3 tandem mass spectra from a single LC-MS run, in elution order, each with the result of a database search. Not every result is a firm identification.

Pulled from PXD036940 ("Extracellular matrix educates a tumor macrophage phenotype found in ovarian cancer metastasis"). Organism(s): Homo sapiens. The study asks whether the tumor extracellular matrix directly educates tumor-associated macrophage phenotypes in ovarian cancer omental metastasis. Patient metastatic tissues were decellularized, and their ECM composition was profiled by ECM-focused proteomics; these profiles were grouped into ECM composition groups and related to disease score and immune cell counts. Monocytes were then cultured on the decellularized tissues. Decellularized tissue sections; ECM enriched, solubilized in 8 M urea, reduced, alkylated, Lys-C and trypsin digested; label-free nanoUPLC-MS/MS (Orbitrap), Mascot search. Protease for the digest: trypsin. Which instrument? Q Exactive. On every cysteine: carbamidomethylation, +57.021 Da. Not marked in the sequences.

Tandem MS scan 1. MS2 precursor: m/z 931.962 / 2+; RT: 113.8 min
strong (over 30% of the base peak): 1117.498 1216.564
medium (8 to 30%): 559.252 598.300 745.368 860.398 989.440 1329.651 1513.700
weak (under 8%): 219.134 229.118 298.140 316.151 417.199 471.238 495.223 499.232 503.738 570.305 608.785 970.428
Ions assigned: 219.134 [y2] | 499.232 [b4] | 598.300 [b5] | 745.368 [b6] | 860.398 [b7] | 989.440 [b8] | 495.223 [b8(2+)] | 1117.498 [b9] | 559.252 [b9(2+)] | 1216.564 [b10] | 608.785 [b10(2+)] | 1329.651 [b11] | 1513.700 [b13-H2O] | 471.238 [a4] | 570.305 [a5] | 229.118 [int. ID] | 298.140 [int. IDS-H2O] | 316.151 [int. IDS] | 417.199 [int. DSLT]
Interpretation: FVDHVFDEQVIDSLTV 0.99
PTMs: none; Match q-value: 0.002; Protein's organism: Homo sapiens; Order not shown by the fragments: F1-H4, D12-L14, T15-V16

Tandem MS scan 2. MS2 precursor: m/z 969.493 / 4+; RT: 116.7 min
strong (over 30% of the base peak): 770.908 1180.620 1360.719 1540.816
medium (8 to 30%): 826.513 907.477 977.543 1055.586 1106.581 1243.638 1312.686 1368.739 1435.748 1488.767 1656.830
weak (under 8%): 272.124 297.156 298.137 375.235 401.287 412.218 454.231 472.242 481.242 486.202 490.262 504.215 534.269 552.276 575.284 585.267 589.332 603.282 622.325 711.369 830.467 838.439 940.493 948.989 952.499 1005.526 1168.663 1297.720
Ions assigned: 375.235 [y3] | 490.262 [y4] | 589.332 [y5] | 830.467 [y7] | 977.543 [y8] | 1106.581 [y9] | 1243.638 [y10] | 622.325 [y10(2+)] | 1540.816 [y13] | 770.908 [y13(2+)] | 948.989 [y16(2+)] | 1005.526 [y17(2+)] | 1360.719 [y24(2+)] | 907.477 [y24(3+)] | 272.124 [b3] | 472.242 [b5] | 603.282 [b6] | 940.493 [y16-NH3(2+)] | 454.231 [b5-H2O] | 585.267 [b6-H2O] | 575.284 [a6] | 297.156 [int. PAQ] | 552.276 [int. PAQPGT]
Interpretation: GVN(+0.98)VTMPAQPGTPPLSSTQLQIDPSLHEFQLVDLSR isolated at M+1 0.90
PTMs: deamidation on N3; Protein's organism: Homo sapiens; Order not shown by the fragments: G1-N3, V4-T5, P7-T12, P13-Q19, Q21-D23, P24-L26, Q30-L31, L34-R36

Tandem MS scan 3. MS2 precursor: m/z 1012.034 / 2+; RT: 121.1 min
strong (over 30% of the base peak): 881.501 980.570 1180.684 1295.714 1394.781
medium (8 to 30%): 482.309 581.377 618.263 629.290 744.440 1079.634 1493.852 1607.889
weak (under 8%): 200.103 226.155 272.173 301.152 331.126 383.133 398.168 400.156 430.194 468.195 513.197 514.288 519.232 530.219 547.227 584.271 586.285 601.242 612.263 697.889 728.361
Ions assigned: 272.173 [y2] | 482.309 [y4] | 581.377 [y5] | 744.440 [y6] | 881.501 [y7] | 980.570 [y8] | 1079.634 [y9] | 1180.684 [y10] | 1295.714 [y11] | 1394.781 [y12] | 697.889 [y12(2+)] | 1493.852 [y13] | 1607.889 [y14] | 200.103 [b2] | 301.152 [b3] | 530.219 [b5] | 629.290 [b6] | 728.361 [b7] | 398.168 [b4-H2O] | 513.197 [b5-NH3] | 612.263 [b6-NH3] | 331.126 [int. TDN] | 430.194 [int. VTDN]
Interpretation: (+43.01)-GVTDNVVDTVVHYVPLPR 0.60 or other 0.40